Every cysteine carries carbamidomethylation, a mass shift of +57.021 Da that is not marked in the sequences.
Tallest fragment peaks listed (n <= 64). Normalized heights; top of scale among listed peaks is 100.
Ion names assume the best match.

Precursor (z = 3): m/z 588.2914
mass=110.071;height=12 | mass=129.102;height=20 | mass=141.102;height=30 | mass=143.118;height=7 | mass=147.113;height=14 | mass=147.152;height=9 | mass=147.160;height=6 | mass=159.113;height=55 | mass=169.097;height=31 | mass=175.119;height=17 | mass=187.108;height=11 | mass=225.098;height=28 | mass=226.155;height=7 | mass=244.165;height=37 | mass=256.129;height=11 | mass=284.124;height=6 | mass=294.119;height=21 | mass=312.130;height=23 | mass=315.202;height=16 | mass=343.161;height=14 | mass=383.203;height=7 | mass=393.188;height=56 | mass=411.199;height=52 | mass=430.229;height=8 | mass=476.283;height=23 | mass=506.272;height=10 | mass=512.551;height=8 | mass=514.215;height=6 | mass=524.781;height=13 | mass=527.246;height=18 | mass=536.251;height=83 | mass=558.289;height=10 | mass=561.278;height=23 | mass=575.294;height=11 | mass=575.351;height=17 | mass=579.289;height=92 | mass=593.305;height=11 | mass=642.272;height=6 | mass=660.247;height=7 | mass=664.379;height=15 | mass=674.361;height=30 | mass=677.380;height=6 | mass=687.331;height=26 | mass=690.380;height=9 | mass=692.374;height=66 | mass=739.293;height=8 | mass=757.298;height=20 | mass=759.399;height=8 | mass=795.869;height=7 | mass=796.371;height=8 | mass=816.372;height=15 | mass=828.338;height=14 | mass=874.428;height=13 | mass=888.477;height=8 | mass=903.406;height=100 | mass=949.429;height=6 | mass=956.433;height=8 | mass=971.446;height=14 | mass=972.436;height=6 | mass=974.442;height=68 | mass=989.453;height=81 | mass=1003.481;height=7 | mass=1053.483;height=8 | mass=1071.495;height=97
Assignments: 147.113 is y1 +K, 244.165 is y2 +P, 315.202 is y3 +A, 430.229 is y4 +D, 558.289 is y5 +Q, 687.331 is y6 +E, 816.372 is y7 +E, 903.406 is y8 +S, 974.442 is y9 +A, 1071.495 is y10 +P, 536.251 is y10^2, 225.098 is b2 +SH, 312.130 is b3 +S, 411.199 is b4 +V, 579.289 is b6 +PA, 692.374 is b7 +I, 129.102 is y1-18, 226.155 is y2-18, 956.433 is y9-18, 1053.483 is y10-18, 527.246 is y10-18^2, 294.119 is b3-18, 393.188 is b4-18, 561.278 is b6-18, 674.361 is b7-18, 383.203 is a4, 664.379 is a7, 141.102 is internal-PA-28, 159.113 is internal-SV-28, 169.097 is internal-PA, 187.108 is internal-SV, 256.129 is internal-PAS, 284.124 is internal-DAP, 514.215 is internal-PASEE, 642.272 is internal-PASEEQ, 110.071 is imm H
Top candidate: SHSVPAIPASEEQDAPK
Confidence: 99%
Molecular formula: C75H119N21O28
Intensity explained: 75%
Protein: Ribosome assembly protein RRB1 (RRB1, Q04225)
Protein positions: 22-38
Taxon: Saccharomyces cerevisiae
Specificity: one end was not made by the enzyme
Residues whose order the peaks leave open: S1-H2, P5-A6

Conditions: The material is from Saccharomyces cerevisiae. Recorded for this sample: material: recombinant full-length Sgo1 with condensin holo-complex; treatment: BS3 crosslinking; extract: gel band, GluC then trypsin digest. Proteins were cut into peptides with trypsin. MS/MS acquired on Orbitrap Fusion Lumos.